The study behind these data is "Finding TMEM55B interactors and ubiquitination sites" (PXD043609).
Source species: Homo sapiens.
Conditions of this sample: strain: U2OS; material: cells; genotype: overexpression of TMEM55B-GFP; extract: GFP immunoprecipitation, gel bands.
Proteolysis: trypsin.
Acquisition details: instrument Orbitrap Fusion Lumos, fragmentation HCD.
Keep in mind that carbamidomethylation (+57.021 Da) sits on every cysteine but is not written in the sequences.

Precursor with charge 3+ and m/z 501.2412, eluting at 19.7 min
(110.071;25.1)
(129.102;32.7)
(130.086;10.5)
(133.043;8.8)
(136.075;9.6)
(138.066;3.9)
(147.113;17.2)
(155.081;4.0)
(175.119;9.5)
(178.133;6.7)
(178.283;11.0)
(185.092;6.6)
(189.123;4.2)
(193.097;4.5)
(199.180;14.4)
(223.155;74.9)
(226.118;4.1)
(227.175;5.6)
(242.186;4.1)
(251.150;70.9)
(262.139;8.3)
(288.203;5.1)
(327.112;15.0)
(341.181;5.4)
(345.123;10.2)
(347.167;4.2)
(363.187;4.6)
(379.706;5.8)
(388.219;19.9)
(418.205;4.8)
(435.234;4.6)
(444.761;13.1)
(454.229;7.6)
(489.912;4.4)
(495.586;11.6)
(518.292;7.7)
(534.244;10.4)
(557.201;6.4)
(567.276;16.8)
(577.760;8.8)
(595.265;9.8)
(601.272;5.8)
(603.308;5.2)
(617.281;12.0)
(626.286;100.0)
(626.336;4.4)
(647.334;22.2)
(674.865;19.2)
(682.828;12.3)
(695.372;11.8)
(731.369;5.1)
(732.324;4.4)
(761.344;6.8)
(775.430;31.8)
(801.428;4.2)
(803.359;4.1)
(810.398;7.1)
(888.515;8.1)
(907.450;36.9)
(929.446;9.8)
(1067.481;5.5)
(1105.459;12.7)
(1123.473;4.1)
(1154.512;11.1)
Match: HLPSCPDKGFTDK, probability 99%
Mods: only the fixed ones | Theoretical neutral mass: 1500.7031 Da | Matched intensity: 64% | Bond coverage: 11 of 12 | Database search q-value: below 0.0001 | From protein: Long-chain fatty acid transport protein 4 (SLC27A4, Q6P1M0) | Taxon: Homo sapiens | Neutral mass: 1500.702 Da | Residues whose order the peaks leave open: G9-F10
Explained peaks:
Imm-H 110.071
y1-H2O 129.102
y1-NH3 130.086
Imm-C(cam) 133.043
y1 147.113
PS internal 185.092
a2 223.155
b2 251.150
y2 262.139
PSC-H2O internal 327.112
PDK internal 341.181
PSC internal 345.123
y3 363.187
b4 435.234
y8(2+) 454.229
y9(2+) 534.244
PSCPD internal 557.201
y5 567.276
y10(2+) 577.760
b5 595.265
y11-H2O(2+) 617.281
y11(2+) 626.286
y12(2+) 682.828
y6 695.372
y7 810.398
y8 907.450
y9 1067.481
y10 1154.512